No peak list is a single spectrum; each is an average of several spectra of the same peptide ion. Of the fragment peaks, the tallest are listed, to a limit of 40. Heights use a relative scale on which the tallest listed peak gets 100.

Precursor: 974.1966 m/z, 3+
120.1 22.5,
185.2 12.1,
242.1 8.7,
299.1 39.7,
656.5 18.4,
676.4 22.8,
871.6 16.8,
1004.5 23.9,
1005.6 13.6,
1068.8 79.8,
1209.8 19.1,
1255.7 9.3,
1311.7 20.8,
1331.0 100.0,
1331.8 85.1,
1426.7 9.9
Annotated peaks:
y6: 676.4
y9 +QSL: 1004.5
y12 +GHL: 1311.7
y12(2+): 656.5
y16(2+): 871.6
y20(2+): 1068.8
y25(2+): 1331.0
b2-H2O: 242.1
immonium F: 120.1
y9 isotope: 1005.6
Rank 1: MKPN(+0.98)SILGLSHGFLLGHLQSLGLDFPK
P(correct): 55%

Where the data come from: Organism: Zea mays. Fragmentation | HCD. The fragment scans are low resolution (about ±0.5 m/z).